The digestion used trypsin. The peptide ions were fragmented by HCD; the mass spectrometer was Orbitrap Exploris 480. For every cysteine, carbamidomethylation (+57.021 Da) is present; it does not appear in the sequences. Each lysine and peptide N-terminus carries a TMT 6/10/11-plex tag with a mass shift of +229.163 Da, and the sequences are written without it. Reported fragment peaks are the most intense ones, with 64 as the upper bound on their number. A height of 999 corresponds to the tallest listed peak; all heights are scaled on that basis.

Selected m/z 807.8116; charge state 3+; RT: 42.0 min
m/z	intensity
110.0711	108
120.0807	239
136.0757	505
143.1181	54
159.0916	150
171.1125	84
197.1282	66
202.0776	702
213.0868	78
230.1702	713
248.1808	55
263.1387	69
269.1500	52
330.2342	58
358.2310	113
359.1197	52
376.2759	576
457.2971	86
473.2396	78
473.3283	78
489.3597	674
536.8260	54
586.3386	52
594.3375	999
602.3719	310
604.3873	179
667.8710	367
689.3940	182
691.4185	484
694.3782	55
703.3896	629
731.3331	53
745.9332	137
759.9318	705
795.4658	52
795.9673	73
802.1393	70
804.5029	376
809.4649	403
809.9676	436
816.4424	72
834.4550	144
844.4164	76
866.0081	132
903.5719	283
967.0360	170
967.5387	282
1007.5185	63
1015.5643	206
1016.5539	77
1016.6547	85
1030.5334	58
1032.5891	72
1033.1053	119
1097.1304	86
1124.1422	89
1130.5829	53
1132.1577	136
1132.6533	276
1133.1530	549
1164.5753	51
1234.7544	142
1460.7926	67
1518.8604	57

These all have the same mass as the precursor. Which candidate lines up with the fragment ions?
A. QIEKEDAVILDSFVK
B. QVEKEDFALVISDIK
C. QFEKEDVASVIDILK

B: QVEKEDFALVISDIK. Compare the matched b and y ions: 3 for A, 20 for B and 8 for C.

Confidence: secure
Annotated peaks: 594.34 [b6^2], 230.17 [cleaved tag], 759.93 [b9^2], 489.36 [y2], 703.39 [b8^2], 376.28 [y1], 691.42 [y4], 809.97 [b10^2+i], 809.46 [b10^2], 804.50 [y5], 667.87 [b7^2], 903.57 [y6], 967.54 [b13^2+i], 120.08 [imm F], 604.39 [y3], 967.04 [b13^2], 1234.75 [y9], 866.01 [b11^2], 358.23 [b1], 457.30 [b2], 1016.65 [y7], 802.14 [precursor-17^3], 330.23 [a1], 1518.86 [b9], 694.38 [b8-18^2], 536.83 [b5^2], 586.34 [b3]